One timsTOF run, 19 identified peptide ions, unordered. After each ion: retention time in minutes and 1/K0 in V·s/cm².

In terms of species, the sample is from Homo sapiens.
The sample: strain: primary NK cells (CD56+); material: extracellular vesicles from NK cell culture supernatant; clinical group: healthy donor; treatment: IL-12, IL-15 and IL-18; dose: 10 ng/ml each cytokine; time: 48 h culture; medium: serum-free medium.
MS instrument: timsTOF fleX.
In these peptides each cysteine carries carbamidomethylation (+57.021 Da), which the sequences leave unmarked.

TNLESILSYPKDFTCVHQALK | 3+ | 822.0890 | 37.6 min | 1.064
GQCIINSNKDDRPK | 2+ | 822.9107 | 7.9 min | 1.078
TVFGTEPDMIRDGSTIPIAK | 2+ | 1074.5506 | 33.3 min | 1.266
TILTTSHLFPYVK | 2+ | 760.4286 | 31.6 min | 1.085
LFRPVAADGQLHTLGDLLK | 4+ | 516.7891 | 35.7 min | 0.870
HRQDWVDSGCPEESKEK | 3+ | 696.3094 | 8.3 min | 0.889
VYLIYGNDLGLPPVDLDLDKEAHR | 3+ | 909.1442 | 46.4 min | 1.056
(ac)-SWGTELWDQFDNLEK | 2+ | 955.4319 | 60.1 min | 1.207
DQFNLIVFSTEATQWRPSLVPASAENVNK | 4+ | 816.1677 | 55.1 min | 1.076
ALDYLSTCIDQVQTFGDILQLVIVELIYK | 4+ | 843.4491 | 65.9 min | 1.050
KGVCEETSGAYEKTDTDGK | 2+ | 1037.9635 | 8.3 min | 1.151
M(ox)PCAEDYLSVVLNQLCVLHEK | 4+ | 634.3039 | 55.9 min | 0.866
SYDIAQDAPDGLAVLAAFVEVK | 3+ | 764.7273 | 61.4 min | 1.062
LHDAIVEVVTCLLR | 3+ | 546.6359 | 51.3 min | 0.868
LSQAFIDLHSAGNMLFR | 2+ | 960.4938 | 41.6 min | 1.238
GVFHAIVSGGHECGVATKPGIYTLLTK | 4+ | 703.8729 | 30.2 min | 0.996
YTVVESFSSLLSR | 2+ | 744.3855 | 44.6 min | 1.023
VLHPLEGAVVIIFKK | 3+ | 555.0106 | 33.3 min | 0.886
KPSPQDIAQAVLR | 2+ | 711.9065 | 25.9 min | 1.040